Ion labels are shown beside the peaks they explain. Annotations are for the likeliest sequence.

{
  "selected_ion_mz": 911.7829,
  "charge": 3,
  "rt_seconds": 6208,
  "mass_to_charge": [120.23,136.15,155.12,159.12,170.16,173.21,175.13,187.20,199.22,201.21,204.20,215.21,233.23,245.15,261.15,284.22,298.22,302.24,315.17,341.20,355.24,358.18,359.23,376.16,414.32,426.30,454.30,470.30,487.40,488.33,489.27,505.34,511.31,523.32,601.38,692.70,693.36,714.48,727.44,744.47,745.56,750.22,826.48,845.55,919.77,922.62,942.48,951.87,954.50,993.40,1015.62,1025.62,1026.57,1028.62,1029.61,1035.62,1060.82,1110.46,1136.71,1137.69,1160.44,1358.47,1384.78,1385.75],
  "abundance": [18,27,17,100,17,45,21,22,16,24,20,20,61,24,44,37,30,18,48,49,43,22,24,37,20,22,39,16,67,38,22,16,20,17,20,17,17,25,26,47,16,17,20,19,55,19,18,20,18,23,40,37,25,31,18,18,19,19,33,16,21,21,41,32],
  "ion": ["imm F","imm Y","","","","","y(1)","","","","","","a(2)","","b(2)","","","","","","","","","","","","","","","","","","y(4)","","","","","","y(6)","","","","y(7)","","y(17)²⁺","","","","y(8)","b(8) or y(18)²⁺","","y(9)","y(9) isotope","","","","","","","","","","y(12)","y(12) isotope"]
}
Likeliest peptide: FIMDEIFPGGELPYVAQVSEHAQR, probability 90%
Modified residues: none
Chemical formula: C124H185N31O37S
Error: +0.0 ppm
Share of listed intensity explained: 26%
Cleavages seen: 9 of 23
Neutral mass: 2732.327 Da
Residues the ladder does not order: F1-I2, M3-F7, P8-L12, P13-V15, S19-E20, H21-Q23

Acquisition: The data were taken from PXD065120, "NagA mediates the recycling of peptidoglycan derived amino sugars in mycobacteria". Source organism: Mycolicibacterium smegmatis. Whole-cell proteomics of Mycobacterium smegmatis wild type and a nagA deletion mutant grown in 7H9 medium to mid-exponential phase. The study asks how loss of the GlcNAc-6-P deacetylase NagA changes cell wall related protein abundance. Sample details: material: whole cells; medium: Middlebrook 7H9; time: mid-exponential phase (OD600 0.8); genotype: wild type. Proteins were digested with trypsin. Spectra were acquired on Orbitrap Fusion. Low-resolution MS/MS; allow 0.5 m/z on fragment masses.